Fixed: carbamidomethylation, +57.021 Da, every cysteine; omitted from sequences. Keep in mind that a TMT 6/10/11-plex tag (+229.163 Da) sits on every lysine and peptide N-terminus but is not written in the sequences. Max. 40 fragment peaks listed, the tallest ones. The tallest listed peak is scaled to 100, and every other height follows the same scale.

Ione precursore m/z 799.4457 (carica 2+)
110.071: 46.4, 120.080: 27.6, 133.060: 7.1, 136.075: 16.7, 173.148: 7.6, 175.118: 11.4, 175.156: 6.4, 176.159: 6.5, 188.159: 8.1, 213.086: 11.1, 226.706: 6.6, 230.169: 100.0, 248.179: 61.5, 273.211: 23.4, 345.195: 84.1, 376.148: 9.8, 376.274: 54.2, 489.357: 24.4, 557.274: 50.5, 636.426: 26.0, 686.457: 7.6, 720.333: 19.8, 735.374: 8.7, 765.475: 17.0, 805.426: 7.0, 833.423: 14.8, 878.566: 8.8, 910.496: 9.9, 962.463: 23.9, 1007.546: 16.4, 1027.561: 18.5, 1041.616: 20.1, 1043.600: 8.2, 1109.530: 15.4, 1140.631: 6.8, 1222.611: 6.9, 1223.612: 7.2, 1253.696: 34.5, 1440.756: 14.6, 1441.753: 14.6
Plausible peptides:
1. DPDYLEFLK - confident, 99%
Mods: only the fixed ones | Molecular formula: C70[13C]8H118N12[15N]2O21 | Calculated monoisotopic mass: 1596.8805 Da | Intensity explained: 66% | Backbone bonds with an ion: 7 of 8 | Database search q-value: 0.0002 | Observed mass: 1596.877 Da | Residues whose order the peaks leave open: P2-D3
Peak annotations: {"230.169": "tag ion", "345.195": "b(1)+", "376.274": "y(1)+", "557.274": "b(3)+", "1253.696": "y(8)+", "120.080": "immonium F", "636.426": "y(3)+", "489.357": "y(2)+", "962.463": "b(6)+", "1041.616": "y(6)+", "720.333": "b(4)+", "765.475": "y(4)+", "136.075": "immonium Y", "1109.530": "b(7)+", "833.423": "b(5)+", "213.086": "int. PD", "376.148": "int. PDY", "1223.612": "b(8)+ iso1", "805.426": "a(5)+", "1222.611": "b(8)+"}

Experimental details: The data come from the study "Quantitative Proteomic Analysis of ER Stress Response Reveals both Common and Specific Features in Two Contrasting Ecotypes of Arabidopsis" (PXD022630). The sample analysed here came from Arabidopsis thaliana. Conditions of this sample: material: whole seedlings. Proteins were digested with trypsin. Acquired on Q Exactive with HCD.